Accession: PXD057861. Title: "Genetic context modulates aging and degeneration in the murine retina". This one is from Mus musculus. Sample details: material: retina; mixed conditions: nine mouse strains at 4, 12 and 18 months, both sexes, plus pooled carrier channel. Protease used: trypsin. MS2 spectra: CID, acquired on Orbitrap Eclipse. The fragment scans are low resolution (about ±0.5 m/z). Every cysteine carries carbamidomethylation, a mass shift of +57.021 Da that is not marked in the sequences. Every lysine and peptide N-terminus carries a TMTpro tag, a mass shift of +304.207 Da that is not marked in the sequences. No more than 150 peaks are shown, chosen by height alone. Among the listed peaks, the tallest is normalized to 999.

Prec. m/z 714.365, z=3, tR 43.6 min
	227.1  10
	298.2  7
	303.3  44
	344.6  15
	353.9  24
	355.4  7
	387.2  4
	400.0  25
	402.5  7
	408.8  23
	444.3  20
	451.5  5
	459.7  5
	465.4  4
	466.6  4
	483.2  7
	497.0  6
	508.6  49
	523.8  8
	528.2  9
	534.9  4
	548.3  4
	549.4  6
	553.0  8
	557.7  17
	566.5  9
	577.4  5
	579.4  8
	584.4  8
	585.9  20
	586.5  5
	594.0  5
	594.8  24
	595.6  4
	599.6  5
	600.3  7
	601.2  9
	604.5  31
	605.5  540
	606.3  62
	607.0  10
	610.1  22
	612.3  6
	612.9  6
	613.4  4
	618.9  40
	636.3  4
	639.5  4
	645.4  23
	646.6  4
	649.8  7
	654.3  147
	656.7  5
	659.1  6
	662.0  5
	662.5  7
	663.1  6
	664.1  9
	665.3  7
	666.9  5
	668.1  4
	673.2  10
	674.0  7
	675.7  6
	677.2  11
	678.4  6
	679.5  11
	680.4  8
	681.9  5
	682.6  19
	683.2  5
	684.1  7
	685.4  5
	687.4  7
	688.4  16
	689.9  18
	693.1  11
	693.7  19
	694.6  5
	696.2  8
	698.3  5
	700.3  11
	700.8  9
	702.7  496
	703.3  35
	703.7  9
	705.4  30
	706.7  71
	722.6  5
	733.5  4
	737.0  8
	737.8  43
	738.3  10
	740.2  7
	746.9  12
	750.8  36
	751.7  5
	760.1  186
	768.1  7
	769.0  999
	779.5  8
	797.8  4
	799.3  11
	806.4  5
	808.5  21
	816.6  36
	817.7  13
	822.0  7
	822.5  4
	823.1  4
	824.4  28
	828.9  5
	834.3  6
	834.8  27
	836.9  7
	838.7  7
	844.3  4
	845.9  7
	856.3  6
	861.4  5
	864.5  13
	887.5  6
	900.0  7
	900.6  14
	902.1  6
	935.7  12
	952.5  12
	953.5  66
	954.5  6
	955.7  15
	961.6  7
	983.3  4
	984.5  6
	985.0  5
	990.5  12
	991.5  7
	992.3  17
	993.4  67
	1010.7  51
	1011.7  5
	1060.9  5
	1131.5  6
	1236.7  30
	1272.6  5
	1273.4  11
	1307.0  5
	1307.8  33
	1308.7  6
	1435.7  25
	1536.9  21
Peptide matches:
1. CNTGSEGPEAQTPGK - very strong
PTMs: only the fixed ones; Chemical formula: C76[13C]14H147N21[15N]4O32S; Calculated mass: 2140.0716 Da; Matched intensity: 69%; Bond coverage: 8 of 14; Source protein: Membrane-associated phosphatidylinositol transfer protein 1 (Pitpnm1, O35954); Residues: 259-273; Organism: Mus musculus; Precursor neutral mass: 2140.073 Da; Residues the ladder does not order: C1-G4, S5-E6, P8-E9, G14-K15
Interpreted peaks:
353.9,y4++
508.6,y2+
605.5,y3+
610.1,b9-H2O++
618.9,b9++
645.4,b10-H2O++
654.3,b10++
702.7,y11++
706.7,y4+
760.1,b12-H2O++
769.0,b12++
808.5,b13-H2O++
816.6,y5-H2O+
817.7,y5-H2O+ isotope
834.8,y5+
953.5,b6+
954.5,b6+ isotope
1010.7,b7+
1011.7,b7+ isotope
1236.7,b9+
1307.8,b10+
1308.7,b10+ isotope
1435.7,b11+
1536.9,b12+